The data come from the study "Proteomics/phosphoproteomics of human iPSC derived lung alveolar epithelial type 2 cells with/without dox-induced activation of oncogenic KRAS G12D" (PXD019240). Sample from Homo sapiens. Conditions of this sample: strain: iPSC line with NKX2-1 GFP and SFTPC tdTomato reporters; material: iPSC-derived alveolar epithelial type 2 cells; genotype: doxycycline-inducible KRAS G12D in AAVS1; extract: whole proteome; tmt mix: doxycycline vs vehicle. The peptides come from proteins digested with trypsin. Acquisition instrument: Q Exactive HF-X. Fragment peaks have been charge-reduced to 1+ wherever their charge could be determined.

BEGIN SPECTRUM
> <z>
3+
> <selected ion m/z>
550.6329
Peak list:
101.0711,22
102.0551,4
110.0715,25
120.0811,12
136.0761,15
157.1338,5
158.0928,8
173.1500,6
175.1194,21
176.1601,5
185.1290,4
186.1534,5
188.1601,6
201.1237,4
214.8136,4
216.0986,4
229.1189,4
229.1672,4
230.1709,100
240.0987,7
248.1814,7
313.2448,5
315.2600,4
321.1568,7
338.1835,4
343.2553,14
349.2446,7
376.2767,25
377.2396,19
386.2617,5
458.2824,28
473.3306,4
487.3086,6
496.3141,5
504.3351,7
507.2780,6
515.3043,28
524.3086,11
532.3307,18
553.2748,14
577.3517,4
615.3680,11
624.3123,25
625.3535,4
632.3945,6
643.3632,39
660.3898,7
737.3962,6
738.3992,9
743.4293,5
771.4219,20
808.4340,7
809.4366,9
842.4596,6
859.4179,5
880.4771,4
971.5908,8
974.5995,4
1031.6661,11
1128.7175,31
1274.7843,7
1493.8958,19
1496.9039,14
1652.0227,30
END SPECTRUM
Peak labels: imm Q = 101.0711 | imm Y = 136.0761 | y1-NH3 = 158.0928 | y1 = 175.1194 | intact tag = 230.1709 | a1 = 315.2600 | y2-NH3 = 321.1568 | y2 = 338.1835 | b1 = 343.2553 | b2 = 458.2824 | a3 = 487.3086 | b3 = 515.3043 | y4 = 553.2748 | a4 = 615.3680 | y5 = 624.3123 | b4-H2O = 625.3535 | b4 = 643.3632 | y6 = 737.3962 | a5 = 743.4293 | b5 = 771.4219 | y7 = 808.4340 | b6 = 842.4596
Top candidate: (+229.16)-LN(+0.98)GQQAALASQYR - very high, 99%
Modifications: a TMT 6/10/11-plex tag on the N-terminus and deamidation on N2
Precursor mass error: +2.0 ppm
Matched intensity: 51%
Cleavages seen: 11 of 12
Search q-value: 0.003
Source protein: Protein PRRC2C (PRRC2C, Q9Y520)
Protein's organism: Homo sapiens
Neutral mass: 1648.877 Da